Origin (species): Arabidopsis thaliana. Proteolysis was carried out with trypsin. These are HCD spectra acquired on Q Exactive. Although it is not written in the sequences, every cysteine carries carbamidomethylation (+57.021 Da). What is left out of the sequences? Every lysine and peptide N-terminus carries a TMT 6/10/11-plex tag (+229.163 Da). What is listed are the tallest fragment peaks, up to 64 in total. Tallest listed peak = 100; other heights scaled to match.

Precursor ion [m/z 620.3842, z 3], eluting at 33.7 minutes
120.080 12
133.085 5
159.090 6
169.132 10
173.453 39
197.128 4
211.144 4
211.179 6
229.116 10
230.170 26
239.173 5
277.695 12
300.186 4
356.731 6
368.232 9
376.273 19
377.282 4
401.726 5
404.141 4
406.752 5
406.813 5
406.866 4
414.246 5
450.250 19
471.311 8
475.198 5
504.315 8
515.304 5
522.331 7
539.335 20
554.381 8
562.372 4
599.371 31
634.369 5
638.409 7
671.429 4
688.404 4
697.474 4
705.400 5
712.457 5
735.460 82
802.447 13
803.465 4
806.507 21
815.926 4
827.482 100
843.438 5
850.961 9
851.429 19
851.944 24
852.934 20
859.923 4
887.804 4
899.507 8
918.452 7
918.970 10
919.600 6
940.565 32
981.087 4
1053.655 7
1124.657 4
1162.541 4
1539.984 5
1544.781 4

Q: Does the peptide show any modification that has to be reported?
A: No, none.

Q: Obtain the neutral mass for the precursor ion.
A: 1858.131 Da, calculated as (m/z − 1.00728) × 3.

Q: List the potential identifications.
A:
1. LGAQLDILAPVKY | 0.99

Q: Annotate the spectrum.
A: y2 (539.335), y3 (638.409), y4 (735.460), y4(2+) (368.232), y5 (806.507), b3 (471.311), b4 (599.371), b5 (712.457), b6 (827.482), b7 (940.565), b8 (1053.655), internal-PV-CO (169.132), internal-PV (197.128), internal-LD (229.116), intact tag (230.170)

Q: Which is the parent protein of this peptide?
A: Large ribosomal subunit protein uL13w (RPL13AD, Q9FKC0), residues 194 to 206; the same sequence is also encoded elsewhere (other genes: 2).

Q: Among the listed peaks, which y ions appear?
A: y2, y3, y4 and y5.

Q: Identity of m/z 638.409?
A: The peak at m/z 638.409 is assigned to y3, which represents the last 3 residues (VKY), charge 1+.

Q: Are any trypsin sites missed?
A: 1; cleavage was missed after K12.